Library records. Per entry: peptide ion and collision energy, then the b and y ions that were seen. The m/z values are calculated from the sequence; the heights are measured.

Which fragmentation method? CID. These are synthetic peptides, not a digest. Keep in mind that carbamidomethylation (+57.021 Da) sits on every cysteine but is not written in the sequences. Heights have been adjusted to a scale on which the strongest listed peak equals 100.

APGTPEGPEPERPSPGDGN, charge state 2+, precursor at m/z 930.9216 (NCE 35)
327.166,5(b4)  424.219,1(b5)  459.183,8(y5)  553.262,5(b6)  610.283,3(b7)
626.284,3(y12^2)  643.268,8(y7)  654.794,4(y13^2)  658.318,3(b13^2)  750.360,5(b15^2)
767.842,31(y15^2)  778.871,3(b16^2)  799.369,9(y8)  818.366,13(y16^2)  836.378,100(b9)
846.877,5(y17^2)  864.895,9(b18^2)  895.403,32(y18^2)  1025.465,23(y10)  1062.474,8(b11)
1154.507,2(y11)  1218.575,9(b12)  1251.560,7(y12)  1308.582,20(y13)  1402.660,6(b14)
1437.624,2(y14)  1534.677,21(y15)

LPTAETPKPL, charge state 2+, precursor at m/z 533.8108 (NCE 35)
211.144,13(b2)  229.155,48(y2)  312.192,7(b3)  357.250,7(y3)  378.219,3(y7^2)
383.229,12(b4)  419.737,42(b8^2)  428.742,6(y8^2)  454.302,33(y4)  468.263,39(b9^2)
477.269,100(y9^2)  512.271,29(b5)  555.350,25(y5)  613.319,19(b6)  684.393,28(y6)
755.430,19(y7)  838.467,58(b8)  856.477,39(y8)  935.520,3(b9)  953.530,7(y9)

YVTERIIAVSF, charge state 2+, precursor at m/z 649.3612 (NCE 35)
253.118,66(y2)  263.139,2(b2)  352.187,6(y3)  423.224,14(y4)  438.253,1(b7^2)
467.771,2(y8^2)  473.771,9(b8^2)  518.295,3(y9^2)  523.306,27(b9^2)  536.308,4(y5)
566.822,54(b10^2)  762.414,6(b6)  805.493,2(y7)  875.499,35(b7)  934.536,1(y8)
946.536,20(b8)  1035.583,6(y9)  1045.604,100(b9)  1132.636,5(b10)

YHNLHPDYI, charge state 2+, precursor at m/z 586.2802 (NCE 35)
295.165,18(y2)  301.130,32(b2)  381.688,1(b6^2)  410.192,1(y3)  415.172,5(b3)
439.201,33(b7^2)  504.749,22(y8^2)  507.245,92(y4)  520.733,100(b8^2)  528.257,8(b4)
644.304,7(y5)  665.315,83(b5)  757.388,4(y6)  762.368,1(b6)  871.431,37(y7)
877.395,20(b7)  1008.490,1(y8)  1040.458,4(b8)

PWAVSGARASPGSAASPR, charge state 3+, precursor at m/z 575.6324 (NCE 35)
284.139,9(b2)  355.176,5(b3)  371.696,2(y8^2)  454.245,3(b4)  492.257,2(b10^2)
541.277,1(b5)  592.810,6(y13^2)  636.326,19(y14^2)  685.860,14(y15^2)  721.379,100(y16^2)
742.384,3(y8)  814.419,20(y17^2)  983.506,1(b10)

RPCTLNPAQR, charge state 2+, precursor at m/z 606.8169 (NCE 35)
175.119,11(y1)  254.161,8(b2)  303.178,3(y2)  314.665,2(b5^2)  371.687,5(b6^2)
374.215,2(y3)  400.225,2(y7^2)  414.192,3(b3)  420.213,8(b7^2)  455.732,9(b8^2)
471.267,32(y4)  480.240,4(y8^2)  515.240,8(b4)  519.761,8(b9^2)  528.766,13(y9^2)
585.310,37(y5)  628.324,12(b5)  698.394,16(y6)  742.366,100(b6)  799.442,15(y7)
839.419,2(b7)  910.456,44(b8)  959.473,15(y8)  1038.515,60(b9)  1056.526,66(y9)